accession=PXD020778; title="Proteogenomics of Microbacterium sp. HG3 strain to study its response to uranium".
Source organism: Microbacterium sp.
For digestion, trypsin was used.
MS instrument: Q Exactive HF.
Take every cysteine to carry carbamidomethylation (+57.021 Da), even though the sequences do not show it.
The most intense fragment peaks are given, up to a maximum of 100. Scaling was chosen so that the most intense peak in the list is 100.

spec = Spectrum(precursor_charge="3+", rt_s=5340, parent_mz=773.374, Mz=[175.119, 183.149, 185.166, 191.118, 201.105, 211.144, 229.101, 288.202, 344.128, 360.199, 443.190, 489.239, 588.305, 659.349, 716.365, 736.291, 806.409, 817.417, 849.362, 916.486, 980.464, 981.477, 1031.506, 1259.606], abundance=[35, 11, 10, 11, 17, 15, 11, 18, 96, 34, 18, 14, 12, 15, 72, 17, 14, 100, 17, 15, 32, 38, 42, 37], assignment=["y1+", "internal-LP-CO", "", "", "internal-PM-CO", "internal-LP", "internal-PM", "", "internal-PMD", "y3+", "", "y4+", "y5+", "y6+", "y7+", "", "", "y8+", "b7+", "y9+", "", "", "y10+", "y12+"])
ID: VYENDDLPLPMDVTGAVEGQR
Chance of being right: 0.99
Mods: none
Monoisotopic mass: 2317.0896 Da
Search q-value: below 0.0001
From protein: Helix-turn-helix domain-containing protein (NMQ05_12465, A0ACD4B2Q4)
Protein positions: 330-350
Observed mass: 2317.100 Da
Order not shown by the fragments: V1-L7, P8-L9, P10-M11, G19-Q20